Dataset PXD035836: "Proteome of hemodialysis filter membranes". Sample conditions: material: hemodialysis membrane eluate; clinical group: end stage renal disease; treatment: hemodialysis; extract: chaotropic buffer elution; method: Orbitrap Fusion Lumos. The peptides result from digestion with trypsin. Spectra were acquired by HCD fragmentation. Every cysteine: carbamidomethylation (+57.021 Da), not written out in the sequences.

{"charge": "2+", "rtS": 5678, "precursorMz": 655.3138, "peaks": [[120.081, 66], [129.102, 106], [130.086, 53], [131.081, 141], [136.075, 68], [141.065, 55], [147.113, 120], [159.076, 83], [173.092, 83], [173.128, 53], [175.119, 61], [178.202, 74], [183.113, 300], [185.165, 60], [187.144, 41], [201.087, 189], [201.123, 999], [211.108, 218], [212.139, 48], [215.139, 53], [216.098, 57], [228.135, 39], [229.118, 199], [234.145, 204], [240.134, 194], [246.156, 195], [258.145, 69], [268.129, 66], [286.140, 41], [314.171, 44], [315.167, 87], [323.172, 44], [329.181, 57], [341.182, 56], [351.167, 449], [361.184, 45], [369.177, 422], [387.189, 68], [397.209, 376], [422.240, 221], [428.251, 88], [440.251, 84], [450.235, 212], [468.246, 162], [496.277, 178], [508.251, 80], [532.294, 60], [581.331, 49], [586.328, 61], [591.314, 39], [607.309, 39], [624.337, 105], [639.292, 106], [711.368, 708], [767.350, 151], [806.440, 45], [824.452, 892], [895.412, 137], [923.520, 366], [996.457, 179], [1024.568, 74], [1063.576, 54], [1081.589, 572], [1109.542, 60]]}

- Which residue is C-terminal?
  R (arginine).

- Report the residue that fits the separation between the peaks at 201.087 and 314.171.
  For a gap of 113.084, the match is leucine or isoleucine (L/I), with residue mass 113.084.

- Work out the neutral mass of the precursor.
  1308.613 Da, where the mass equals 2 times (m/z − 1.00728).

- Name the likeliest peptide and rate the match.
  AELTQQMFDAR, 99%

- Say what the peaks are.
  y1 175.119, y2 246.156, y3 361.184, y4 508.251, y5 639.292, y6 767.350, y7 895.412, y8 996.457, y9 1109.542, b2 201.087, b3 314.171, b4-H2O 397.209, a2 173.092, imm F 120.081

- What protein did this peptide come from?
  Tubulin beta-1 chain (TUBB1, Q9H4B7), residues 287 to 297.